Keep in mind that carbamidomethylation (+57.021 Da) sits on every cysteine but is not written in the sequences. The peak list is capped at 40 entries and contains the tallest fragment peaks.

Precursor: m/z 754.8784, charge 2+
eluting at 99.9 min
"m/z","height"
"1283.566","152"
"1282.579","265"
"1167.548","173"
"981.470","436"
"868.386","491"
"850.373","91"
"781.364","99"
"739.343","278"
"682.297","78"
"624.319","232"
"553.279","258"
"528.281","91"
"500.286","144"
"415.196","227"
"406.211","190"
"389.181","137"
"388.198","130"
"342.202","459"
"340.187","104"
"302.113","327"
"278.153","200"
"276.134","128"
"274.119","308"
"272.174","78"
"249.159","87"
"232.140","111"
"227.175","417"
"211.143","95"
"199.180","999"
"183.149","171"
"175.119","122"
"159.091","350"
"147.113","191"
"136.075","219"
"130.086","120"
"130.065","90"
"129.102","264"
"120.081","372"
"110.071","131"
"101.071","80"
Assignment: LLDWLEDAFQMK (prob. 0.99)
Molecular formula: C70H105N15O20S; Calculated mass: 1507.7381 Da; Precursor mass error: +2.7 ppm; Matched intensity: 83%; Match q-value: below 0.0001; Protein match: Ubiquitin carboxyl-terminal hydrolase 25 (USP25, Q9UHP3); Position in protein: 270-281; Species: Homo sapiens; Measured neutral mass: 1507.742 Da; Residues the ladder does not order: none
Marked peaks: {"101.071": "imm. Q", "120.081": "imm. F", "129.102": "y1-H2O", "130.086": "y1-NH3", "147.113": "y1", "159.091": "imm. W", "199.180": "a2", "227.175": "b2", "274.119": "int DW-CO", "276.134": "int FQ", "278.153": "y2", "302.113": "int DW", "342.202": "b3", "388.198": "y3-H2O", "389.181": "y3-NH3", "406.211": "y3", "415.196": "int LDW", "500.286": "a4", "528.281": "b4", "553.279": "y4", "624.319": "y5", "739.343": "y6", "850.373": "y7-H2O", "868.386": "y7", "981.470": "y8", "1167.548": "y9", "1282.579": "y10"}

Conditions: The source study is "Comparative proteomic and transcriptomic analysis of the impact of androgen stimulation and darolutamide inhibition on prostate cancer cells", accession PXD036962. Taxonomy: Homo sapiens. The sample: strain: VCaP; material: prostate cancer cell line. Proteins were cut into peptides with trypsin. The instrument was Q Exactive Plus, and the fragmentation method was HCD.